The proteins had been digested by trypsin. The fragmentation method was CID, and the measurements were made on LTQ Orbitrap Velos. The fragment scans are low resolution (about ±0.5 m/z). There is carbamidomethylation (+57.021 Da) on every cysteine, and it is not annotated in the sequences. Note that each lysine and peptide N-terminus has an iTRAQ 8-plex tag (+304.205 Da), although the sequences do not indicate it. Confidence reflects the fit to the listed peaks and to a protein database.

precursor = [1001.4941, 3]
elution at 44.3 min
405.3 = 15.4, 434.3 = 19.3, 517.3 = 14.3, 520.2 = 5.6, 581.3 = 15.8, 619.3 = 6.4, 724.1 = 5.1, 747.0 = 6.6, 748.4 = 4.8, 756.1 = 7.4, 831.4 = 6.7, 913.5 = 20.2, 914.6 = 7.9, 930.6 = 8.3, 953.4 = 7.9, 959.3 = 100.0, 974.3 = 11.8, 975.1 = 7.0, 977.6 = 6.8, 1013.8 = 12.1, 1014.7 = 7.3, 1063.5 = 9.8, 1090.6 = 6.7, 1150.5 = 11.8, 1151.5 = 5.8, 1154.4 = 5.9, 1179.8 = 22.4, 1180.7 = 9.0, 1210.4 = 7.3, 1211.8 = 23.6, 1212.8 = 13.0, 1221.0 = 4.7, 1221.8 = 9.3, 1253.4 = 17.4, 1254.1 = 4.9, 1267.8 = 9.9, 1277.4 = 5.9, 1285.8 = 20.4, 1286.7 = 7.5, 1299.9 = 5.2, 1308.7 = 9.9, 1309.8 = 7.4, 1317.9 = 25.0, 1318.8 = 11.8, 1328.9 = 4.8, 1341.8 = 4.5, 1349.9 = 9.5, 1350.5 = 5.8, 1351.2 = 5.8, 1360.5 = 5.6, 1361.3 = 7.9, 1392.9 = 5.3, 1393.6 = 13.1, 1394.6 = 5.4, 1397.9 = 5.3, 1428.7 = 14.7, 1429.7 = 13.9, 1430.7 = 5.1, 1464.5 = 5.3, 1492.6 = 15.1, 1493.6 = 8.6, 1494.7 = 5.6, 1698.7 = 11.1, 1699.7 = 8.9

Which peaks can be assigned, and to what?
405.3 → y3
434.3 → b1
520.2 → y4
581.3 → b2
619.3 → y5
747.0 → y12++
748.4 → y6
756.1 → b8++
959.3 → b6-H2O
977.6 → b6
1013.8 → y14++
1154.4 → y9
1211.8 → y18++
1299.9 → b17++
1349.9 → b18++
1492.6 → y12
1493.6 → y12 13C

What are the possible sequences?
1) EM(+15.99)PPSDKTPLQCVM(+15.99)EVDTER | secure, 99%

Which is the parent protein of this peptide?
ATP binding cassette subfamily F member 2 (Abcf2, A0A096MIV5, Rattus norvegicus), residues 154 to 173.